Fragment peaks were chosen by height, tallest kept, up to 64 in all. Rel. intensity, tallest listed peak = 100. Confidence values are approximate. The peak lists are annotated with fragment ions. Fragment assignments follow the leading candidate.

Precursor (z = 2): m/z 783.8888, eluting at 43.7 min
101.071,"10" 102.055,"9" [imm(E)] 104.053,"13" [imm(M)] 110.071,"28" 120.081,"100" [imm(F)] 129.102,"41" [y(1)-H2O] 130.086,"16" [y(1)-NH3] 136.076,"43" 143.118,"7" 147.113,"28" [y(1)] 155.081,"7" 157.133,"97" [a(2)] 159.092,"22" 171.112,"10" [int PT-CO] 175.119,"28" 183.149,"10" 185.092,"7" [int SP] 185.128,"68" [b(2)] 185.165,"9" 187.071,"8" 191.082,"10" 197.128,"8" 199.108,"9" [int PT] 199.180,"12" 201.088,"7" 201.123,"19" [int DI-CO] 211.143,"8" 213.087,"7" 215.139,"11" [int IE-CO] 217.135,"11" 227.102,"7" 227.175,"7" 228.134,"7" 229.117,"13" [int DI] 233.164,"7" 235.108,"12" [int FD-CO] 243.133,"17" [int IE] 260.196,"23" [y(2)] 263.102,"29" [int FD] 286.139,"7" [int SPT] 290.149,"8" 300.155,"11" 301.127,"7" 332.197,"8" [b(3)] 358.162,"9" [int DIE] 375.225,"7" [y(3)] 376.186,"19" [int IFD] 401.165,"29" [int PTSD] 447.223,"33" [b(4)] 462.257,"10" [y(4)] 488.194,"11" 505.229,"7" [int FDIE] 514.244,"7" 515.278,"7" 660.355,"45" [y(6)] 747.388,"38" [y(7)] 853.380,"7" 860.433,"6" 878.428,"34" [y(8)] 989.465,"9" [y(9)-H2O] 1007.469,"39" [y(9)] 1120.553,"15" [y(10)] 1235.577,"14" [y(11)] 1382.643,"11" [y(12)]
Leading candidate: AIFDIEMSPTSDIK
Est. probability: 99%
Lower-ranked matches: nothing close
Mods: none
Calculated monoisotopic mass: 1565.7647 Da
Cleavages seen: 11 of 13
Measured neutral mass: 1565.763 Da

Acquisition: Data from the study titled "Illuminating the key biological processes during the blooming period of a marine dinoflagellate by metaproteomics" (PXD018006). The sample was prepared from Prorocentrum donghaiense. enzyme=trypsin. Setup: Q Exactive HF, HCD.